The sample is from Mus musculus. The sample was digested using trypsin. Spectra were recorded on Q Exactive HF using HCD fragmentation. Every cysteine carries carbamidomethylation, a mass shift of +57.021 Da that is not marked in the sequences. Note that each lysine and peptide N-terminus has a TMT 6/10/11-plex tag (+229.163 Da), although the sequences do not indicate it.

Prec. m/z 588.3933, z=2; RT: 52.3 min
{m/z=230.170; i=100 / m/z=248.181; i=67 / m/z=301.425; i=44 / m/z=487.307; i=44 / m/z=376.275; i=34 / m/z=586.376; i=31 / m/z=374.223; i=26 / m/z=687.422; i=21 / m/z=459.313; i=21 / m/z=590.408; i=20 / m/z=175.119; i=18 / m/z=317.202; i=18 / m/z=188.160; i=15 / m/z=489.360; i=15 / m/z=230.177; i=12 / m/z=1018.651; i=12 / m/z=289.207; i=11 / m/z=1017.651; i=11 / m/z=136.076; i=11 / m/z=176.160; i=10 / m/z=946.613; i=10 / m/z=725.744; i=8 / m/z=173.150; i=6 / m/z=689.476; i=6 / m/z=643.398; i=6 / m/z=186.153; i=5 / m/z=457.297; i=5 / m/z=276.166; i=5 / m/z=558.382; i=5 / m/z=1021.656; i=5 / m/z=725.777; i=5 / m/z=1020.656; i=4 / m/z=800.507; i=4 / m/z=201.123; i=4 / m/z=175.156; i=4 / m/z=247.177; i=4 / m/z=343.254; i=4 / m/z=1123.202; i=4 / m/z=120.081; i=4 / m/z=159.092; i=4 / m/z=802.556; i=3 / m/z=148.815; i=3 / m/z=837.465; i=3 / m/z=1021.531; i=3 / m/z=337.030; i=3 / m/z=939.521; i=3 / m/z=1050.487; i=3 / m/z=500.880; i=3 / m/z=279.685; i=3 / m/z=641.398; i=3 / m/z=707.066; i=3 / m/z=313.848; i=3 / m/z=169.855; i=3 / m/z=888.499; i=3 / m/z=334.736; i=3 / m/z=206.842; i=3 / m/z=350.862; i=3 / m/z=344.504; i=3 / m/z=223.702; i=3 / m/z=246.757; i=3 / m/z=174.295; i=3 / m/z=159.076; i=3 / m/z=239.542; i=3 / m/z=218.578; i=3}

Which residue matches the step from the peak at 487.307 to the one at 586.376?
Gap: 99.069 | Match: valine (V) | Residue mass: 99.068

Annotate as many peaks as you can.
* 376.275 = y1
* 489.360 = y2
* 590.408 = y3
* 689.476 = y4
* 802.556 = y5
* 317.202 = b1
* 374.223 = b2
* 487.307 = b3
* 586.376 = b4
* 687.422 = b5
* 800.507 = b6
* 289.207 = a1
* 459.313 = a3
* 558.382 = a4
* 230.170 = tag ion

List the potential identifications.
SGLVTLK, probability 99%

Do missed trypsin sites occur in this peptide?
None were missed.

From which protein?
Rho GTPase-activating protein 20 (Arhgap20, Q6IFT4), residues 1041 to 1047.